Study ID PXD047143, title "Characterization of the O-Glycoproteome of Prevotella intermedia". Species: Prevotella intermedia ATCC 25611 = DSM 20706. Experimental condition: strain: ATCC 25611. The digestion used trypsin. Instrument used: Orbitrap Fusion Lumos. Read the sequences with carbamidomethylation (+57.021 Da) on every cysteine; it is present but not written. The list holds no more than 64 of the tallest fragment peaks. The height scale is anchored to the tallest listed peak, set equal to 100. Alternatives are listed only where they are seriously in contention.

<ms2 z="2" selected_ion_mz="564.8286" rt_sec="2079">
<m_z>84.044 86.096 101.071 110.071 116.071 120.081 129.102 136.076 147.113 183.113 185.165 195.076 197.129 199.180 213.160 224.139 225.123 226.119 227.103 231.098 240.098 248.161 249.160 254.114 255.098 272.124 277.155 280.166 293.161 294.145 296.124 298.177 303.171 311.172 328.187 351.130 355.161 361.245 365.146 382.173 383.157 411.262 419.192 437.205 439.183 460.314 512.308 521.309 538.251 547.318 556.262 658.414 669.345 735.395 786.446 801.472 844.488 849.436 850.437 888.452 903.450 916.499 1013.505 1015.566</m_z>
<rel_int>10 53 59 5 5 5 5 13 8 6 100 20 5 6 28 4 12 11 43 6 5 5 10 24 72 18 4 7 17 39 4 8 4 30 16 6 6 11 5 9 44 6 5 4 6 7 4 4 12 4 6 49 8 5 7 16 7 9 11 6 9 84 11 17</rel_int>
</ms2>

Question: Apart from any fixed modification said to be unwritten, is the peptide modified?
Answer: The answer is yes: methylation on E4.

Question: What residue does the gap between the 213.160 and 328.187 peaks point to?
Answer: The gap equals 115.027 and corresponds to aspartate (D), which has a residue mass of 115.027.

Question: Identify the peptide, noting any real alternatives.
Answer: IVDE[Methyl]PTVLTK (90%)

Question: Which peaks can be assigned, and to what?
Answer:
  185.165 a2
  916.499 y8
  86.096 immonium L/I
  658.414 y6
  213.160 b2
  1015.566 y9
  801.472 y7
  328.187 b3
  361.245 y3
  147.113 y1
  669.345 b6
  298.177 internal-PTV
  460.314 y4
  280.166 internal-PTV-H2O
  411.262 internal-PTVL
  129.102 y1-H2O
  248.161 y2
  512.308 internal-PTVLT

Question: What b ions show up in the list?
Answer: b2, b3 and b6.

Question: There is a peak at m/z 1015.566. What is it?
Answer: The peak at m/z 1015.566 is y9: the last 9 residues (VDEPTVLTK), charge 1+.

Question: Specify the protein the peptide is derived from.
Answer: YfhO family protein (CTM58_01005, A0A2M8TS86), residues 426 to 435 (not unique: other genes encoding it, 13).